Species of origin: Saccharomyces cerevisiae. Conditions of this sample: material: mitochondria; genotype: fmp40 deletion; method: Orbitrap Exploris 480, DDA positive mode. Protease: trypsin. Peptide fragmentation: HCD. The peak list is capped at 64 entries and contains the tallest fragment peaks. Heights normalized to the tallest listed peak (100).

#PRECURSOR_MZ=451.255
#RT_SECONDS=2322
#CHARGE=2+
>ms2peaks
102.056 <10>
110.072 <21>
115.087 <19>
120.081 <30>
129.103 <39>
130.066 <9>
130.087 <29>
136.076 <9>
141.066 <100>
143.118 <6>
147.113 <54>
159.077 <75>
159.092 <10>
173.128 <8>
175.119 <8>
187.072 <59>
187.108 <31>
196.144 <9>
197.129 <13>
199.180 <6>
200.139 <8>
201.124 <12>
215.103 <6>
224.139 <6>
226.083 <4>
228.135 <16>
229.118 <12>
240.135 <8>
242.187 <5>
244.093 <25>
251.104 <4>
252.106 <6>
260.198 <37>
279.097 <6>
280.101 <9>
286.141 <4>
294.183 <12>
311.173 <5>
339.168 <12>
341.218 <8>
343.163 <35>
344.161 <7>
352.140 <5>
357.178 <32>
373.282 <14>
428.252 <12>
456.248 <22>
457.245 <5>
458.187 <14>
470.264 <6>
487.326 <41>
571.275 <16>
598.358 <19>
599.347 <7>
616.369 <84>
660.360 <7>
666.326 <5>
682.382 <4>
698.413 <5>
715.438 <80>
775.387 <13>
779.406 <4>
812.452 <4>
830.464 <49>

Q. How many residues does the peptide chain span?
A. Residue count: 8.

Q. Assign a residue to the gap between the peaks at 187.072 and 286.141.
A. Gap of 99.069 observed, consistent with residue mass 99.068 for valine (V).

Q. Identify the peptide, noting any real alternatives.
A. {"ADVENLLK": "99%"}

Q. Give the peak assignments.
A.
Imm-E: 102.056
y1-H2O: 129.103
y1-NH3: 130.087
y1: 147.113
a2: 159.077
b2: 187.072
int DV-CO: 187.108
int NL-CO: 200.139
int VE-CO: 201.124
int DV: 215.103
int EN-H2O: 226.083
int NL: 228.135
int VE: 229.118
y2-H2O: 242.187
int EN: 244.093
y2: 260.198
b3: 286.141
int ENL-H2O: 339.168
int NLL: 341.218
int VEN: 343.163
int ENL: 357.178
y3: 373.282
int VENL: 456.248
int DVEN: 458.187
int ENLL: 470.264
y4: 487.326
y5-H2O: 598.358
y5-NH3: 599.347
y5: 616.369
y6-NH3: 698.413
y6: 715.438
y7-H2O: 812.452
y7: 830.464

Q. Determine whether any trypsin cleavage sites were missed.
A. No missed cleavages.